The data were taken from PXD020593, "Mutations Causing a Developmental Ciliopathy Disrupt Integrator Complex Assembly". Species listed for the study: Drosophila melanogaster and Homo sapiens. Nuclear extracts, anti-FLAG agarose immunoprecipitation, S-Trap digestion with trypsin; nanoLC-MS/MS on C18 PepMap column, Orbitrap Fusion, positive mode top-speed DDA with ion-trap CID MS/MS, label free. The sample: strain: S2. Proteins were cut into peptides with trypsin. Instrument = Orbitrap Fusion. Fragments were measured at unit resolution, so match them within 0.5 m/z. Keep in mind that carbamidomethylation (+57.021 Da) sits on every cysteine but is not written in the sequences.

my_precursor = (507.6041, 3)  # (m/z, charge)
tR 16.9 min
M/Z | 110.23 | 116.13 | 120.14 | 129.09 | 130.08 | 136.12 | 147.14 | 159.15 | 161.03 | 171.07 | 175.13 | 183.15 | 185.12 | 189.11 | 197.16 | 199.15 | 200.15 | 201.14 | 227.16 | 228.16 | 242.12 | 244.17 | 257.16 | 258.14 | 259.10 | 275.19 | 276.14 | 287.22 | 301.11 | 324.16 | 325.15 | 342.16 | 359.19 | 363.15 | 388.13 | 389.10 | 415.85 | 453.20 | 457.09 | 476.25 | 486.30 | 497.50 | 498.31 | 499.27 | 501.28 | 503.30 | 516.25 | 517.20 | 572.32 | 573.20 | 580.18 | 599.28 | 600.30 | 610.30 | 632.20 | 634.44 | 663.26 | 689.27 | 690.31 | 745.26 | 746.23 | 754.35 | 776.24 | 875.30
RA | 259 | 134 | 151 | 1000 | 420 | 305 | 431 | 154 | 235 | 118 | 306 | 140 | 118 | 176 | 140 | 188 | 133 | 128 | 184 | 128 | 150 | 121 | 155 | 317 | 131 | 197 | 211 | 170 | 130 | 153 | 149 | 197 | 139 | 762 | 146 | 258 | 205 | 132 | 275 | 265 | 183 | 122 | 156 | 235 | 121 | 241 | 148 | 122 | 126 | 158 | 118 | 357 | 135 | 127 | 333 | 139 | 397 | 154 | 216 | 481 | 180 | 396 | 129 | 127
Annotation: 147.14 [y1+ +K] | 275.19 [y2+ +Q] | 516.25 [y4+ +QI] | 663.26 [y5+ +M[Oxidation]] | 389.10 [y6++ +L] | 189.11 [b2+ +TS] | 632.20 [b6+] | 745.26 [b7+ +L] | 129.09 [y1-H2O+] | 161.03 [a2+] | 388.13 [b4+ or y3+] | 746.23 [b7+ M+1]
Match: TSAKEDLLM[Oxidation]QIQK (almost certain, 99%)
Formula: C64H113N17O23S | Intensity explained: 28% | Protein: Smrter, isoform G (Smr, M9PGZ8) | Position in protein: 731-743 | Organism: Drosophila melanogaster | Measured neutral mass: 1519.790 Da | Order not shown by the fragments: T1-S2, A3-D6, Q10-I11